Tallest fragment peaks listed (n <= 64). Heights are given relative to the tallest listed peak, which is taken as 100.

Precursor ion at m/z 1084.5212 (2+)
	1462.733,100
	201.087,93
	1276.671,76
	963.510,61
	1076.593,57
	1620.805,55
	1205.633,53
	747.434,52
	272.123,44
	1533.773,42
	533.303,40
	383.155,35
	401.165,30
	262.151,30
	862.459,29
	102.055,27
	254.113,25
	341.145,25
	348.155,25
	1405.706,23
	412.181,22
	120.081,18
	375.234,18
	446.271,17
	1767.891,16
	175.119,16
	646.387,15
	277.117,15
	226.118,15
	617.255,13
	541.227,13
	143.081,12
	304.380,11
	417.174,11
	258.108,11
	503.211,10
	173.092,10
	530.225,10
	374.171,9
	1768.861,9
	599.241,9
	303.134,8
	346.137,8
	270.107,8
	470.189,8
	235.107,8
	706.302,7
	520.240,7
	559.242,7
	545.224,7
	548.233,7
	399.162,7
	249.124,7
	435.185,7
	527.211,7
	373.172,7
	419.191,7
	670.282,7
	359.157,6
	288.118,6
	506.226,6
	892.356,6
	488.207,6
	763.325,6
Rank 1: EAAEFSAGEAELTDTLSALSR (0.99)
Mass error: -0.1 ppm; Intensity explained: 82%; Bonds covered: 19 of 20; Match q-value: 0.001; Observed mass: 2167.028 Da; Stretches of unproven order: E1-A2
Explained peaks: 1462.733 y14, 201.087 b2, 1276.671 y12, 963.510 y9, 1076.593 y10, 1620.805 y16, 1205.633 y11, 747.434 y7, 272.123 b3, 1533.773 y15, 533.303 y5, 383.155 b4-H2O, 401.165 b4, 262.151 y2, 862.459 y8, 102.055 a1, 254.113 b3-H2O, 348.155 internal-AEF, 1405.706 y13, 120.081 immonium F, 375.234 y3, 446.271 y4, 175.119 y1, 646.387 y6, 277.117 internal-EF, 617.255 b6-H2O, 143.081 internal-AA, 258.108 internal-AGE, 173.092 a2, 530.225 b5-H2O, 235.107 internal-FS, 706.302 b7, 520.240 a5, 548.233 b5, 249.124 internal-EF-CO, 435.185 internal-AEFS, 373.172 a4, 419.191 internal-AAEF, 763.325 b8

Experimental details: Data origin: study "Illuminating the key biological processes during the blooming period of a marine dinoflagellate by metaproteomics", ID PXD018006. Taxonomy: Prorocentrum donghaiense. Experimental condition: material: cells (field phytoplankton); setting: coastal sea, dinoflagellate bloom area; extract: tryptic peptides, high-pH reversed-phase fraction. Protease used: trypsin. The mass spectrometer used was Q Exactive HF, with HCD as the fragmentation method.